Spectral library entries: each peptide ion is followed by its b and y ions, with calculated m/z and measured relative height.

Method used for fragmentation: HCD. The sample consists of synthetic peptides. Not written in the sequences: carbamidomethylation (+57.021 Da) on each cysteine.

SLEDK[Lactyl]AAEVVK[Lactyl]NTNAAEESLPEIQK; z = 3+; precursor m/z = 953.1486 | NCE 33
147.113 7 y1+
201.123 18 b2+
275.171 14 y2+
330.166 10 b3+
388.255 17 y3+
445.193 10 b4+
614.351 100 y5+
645.309 9 b5+
716.346 10 b6+
727.435 15 y6+
787.383 6 b7+
814.467 18 y7+
916.426 13 b8+
943.509 20 y8+
1015.494 14 b9+
1071.550 4 y19++
1072.552 23 y9+
1114.563 7 b10+
1143.589 22 y10+
1214.626 11 y11+
1328.669 9 y12+
1429.717 5 y13+
1543.760 5 y14+

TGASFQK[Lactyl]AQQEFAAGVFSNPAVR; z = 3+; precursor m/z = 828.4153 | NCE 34
159.076 11 b2+
175.119 28 y1+
230.114 13 b3+
274.187 5 y2+
317.146 6 b4+
345.224 3 y3+
396.698 8 b7++
432.217 3 b8++
442.277 31 y4+
464.214 6 b5+
496.246 4 b9++
556.320 20 y5+
560.275 10 b10++
592.273 10 b6+
624.796 19 b11++
643.352 48 y6+
698.331 2 b12++
790.421 100 y7+
792.389 14 b7+
846.429 4 y16++
847.413 2 b16++
863.426 15 b8+
889.489 24 y8+
946.510 94 y9+
991.484 16 b9+
1017.548 57 y10+
1088.585 32 y11+
1119.543 9 b10+
1235.653 14 y12+
1248.585 23 b11+
1364.696 4 y13+

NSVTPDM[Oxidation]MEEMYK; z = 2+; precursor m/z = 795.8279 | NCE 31
147.113 25 y1+
202.082 68 b2+
301.151 64 b3+
310.176 21 y2+
402.198 32 b4+
441.217 10 y3+
499.251 5 b5+
570.259 15 y4+
595.232 60 y9++
614.278 2 b6+
645.756 10 y10++
699.302 18 y5+
830.342 2 y6+
977.378 12 y7+
1021.396 1 b9+
1092.405 6 y8+
1189.457 100 y9+
1290.505 34 y10+
1389.573 2 y11+

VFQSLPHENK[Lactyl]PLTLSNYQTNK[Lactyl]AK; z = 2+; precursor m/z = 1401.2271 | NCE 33
247.144 75 b2+
375.203 61 b3+
418.266 80 y3+
532.309 55 y4+
633.357 97 y5+
1125.553 100 y9+
1252.632 58 b10+
1549.822 88 y13+

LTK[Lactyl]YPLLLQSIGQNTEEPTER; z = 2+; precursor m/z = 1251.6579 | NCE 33
175.119 18 y1+
304.162 3 y2+
415.255 50 b3+
502.262 90 y4+
578.318 16 b4+
631.305 30 y5+
675.371 8 b5+
760.347 7 y6+
788.455 7 b6+
801.392 3 y14++
861.395 19 y7+
901.539 12 b7+
963.002 5 y17++
975.438 22 y8+
1014.623 4 b8+
1103.496 17 y9+
1160.518 100 y10+
1273.602 28 y11+
1360.634 69 y12+
1488.693 58 y13+
1601.777 62 y14+
1714.861 27 y15+
1827.945 7 y16+
1924.997 65 y17+

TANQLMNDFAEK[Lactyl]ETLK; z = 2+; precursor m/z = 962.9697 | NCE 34
147.113 46 y1+
173.092 41 b2+
260.197 16 y2+
287.135 36 b3+
361.245 20 y3+
415.194 34 b4+
490.287 24 y4+
690.403 38 y5+
819.446 33 y6+
890.483 32 y7+
1037.551 35 y8+
1266.621 100 y10+
1397.662 67 y11+

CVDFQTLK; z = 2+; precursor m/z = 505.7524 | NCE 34
147.113 42 y1+
260.106 13 b2+
260.197 18 y2+
361.245 22 y3+
375.133 14 b3+
489.303 9 y4+
522.202 2 b4+
636.372 26 y5+
751.398 100 y6+
850.467 11 y7+

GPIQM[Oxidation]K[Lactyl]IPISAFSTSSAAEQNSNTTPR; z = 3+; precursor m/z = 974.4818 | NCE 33
175.119 72 y1+
268.166 8 b3+
272.172 77 y2+
373.219 15 y3+
477.260 20 b8++
675.342 19 y6+
743.376 13 b6+
789.385 41 y7+
856.460 100 b7+
917.444 50 y8+
1046.486 46 y9+
1066.597 23 b9+
1117.523 79 y10+
1188.560 42 y11+
1190.093 10 y22++
1224.666 19 b11+
1275.592 31 y12+
1362.624 30 y13+
1371.734 14 b12+

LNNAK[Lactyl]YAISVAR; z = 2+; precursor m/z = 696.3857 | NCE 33
175.119 19 y1+
228.134 32 b2+
246.156 7 y2+
342.177 17 b3+
345.224 4 y3+
413.214 13 b4+
424.219 2 b7++
432.257 30 y4+
545.341 16 y5+
613.330 6 b5+
616.378 45 y6+
779.441 100 y7+
979.557 68 y8+
1050.594 31 y9+
1164.637 34 y10+
1278.680 4 y11+

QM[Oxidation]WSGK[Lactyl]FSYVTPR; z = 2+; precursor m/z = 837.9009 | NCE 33
175.119 86 y1+
272.172 41 y2+
276.101 33 b2+
373.219 42 y3+
472.288 13 y4+
606.234 13 b5+
635.351 21 y5+
722.383 46 y6+
869.452 100 y7+
1069.568 21 y8+
1126.589 92 y9+
1213.621 94 y10+
1399.700 93 y11+

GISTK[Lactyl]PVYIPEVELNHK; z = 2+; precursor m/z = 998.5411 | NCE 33
147.113 18 y1+
171.113 15 b2+
258.145 24 b3+
284.172 4 y2+
359.193 6 b4+
398.215 7 y3+
483.256 6 y8++
511.299 10 y4+
559.309 5 b5+
640.341 10 y5+
719.390 3 y12++
739.410 5 y6+
965.505 100 y8+
1078.589 16 y9+
1241.652 21 y10+
1340.721 5 y11+
1437.774 81 y12+

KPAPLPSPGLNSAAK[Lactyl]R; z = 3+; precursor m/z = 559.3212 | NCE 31
175.119 100 y1+
226.155 7 b2+
297.192 10 b3+
346.211 4 b7++
375.235 7 y2+
423.248 3 b9++
446.272 24 y3+
479.790 2 b10++
493.275 12 y9++
507.329 15 b5+
604.341 23 y5+
604.382 4 b6+
691.414 9 b7+
718.384 28 y6+
725.904 1 y14++
751.422 3 b15++
831.468 1 y7+
845.488 16 b9+
958.572 7 b10+
985.543 5 y9+
1072.615 4 b11+